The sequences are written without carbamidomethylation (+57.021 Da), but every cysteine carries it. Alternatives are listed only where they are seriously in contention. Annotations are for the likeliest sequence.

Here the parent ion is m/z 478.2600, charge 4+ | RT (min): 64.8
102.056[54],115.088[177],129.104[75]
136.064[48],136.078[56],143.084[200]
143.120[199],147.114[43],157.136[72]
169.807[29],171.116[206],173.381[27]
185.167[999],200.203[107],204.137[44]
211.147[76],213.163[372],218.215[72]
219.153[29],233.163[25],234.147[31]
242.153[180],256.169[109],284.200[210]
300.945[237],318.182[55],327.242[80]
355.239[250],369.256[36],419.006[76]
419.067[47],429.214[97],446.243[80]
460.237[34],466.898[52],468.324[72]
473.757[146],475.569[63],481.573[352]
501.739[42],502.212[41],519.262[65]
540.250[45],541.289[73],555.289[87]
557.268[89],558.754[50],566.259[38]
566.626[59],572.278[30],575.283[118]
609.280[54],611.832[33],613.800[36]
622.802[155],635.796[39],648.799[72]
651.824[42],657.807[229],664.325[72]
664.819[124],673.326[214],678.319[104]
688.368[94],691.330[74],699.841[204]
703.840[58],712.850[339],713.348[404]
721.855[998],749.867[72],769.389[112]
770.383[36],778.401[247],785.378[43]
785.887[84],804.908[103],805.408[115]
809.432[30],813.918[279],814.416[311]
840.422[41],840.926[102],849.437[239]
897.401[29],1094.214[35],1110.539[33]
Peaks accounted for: y1 = 147.114 | y2 = 204.137 | y3 = 318.182 | y4 = 446.243 | y5 = 575.283 | y6 = 688.368 | y9^2+ = 566.259 | y10^2+ = 622.802 | y11^2+ = 673.326 | y12^2+ = 721.855 | y13^2+ = 778.401 | y14^2+ = 813.918 | y15^2+ = 849.437 | b2 = 213.163 | b3 = 284.200 | b4 = 355.239 | b5 = 468.324 | y1-H2O = 129.104 | y4-NH3 = 429.214 | y5-H2O = 557.268 | y10-H2O^2+ = 613.800 | y11-H2O^2+ = 664.325 | y11-NH3^2+ = 664.819 | y12-H2O^2+ = 712.850 | y12-NH3^2+ = 713.348 | y13-H2O^2+ = 769.389 | y14-H2O^2+ = 804.908 | y14-NH3^2+ = 805.408 | y15-H2O^2+ = 840.422 | y15-NH3^2+ = 840.926 | a2 = 185.167 | a4 = 327.242 | parent-H2O^4+ = 473.757 | int(AA-CO) = 115.088 | int(AA) = 143.084 | int(VA-CO) = 143.120 | int(VA) = 171.116 | int(LP) = 211.147 | int(VAA) = 242.153 | int(AAL) = 256.169 | immonium E = 102.056 | immonium Y = 136.078 | y14^2+ 13C = 814.416
Best match: IVAALPTLEYILEQNGK with a calcium ion in place of two protons (+37.947 Da) (unlocalised) (prob. 45%); or IVAALPTIEYILEQNGK and a calcium ion in place of two protons (+37.947 Da), position not fixed by the fragments (prob. 45%)

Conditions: The sample: material: bacterial cells; medium: meat simulation medium; time: exponential growth phase. The protease used was trypsin. Instrument: Q Exactive HF-X, HCD.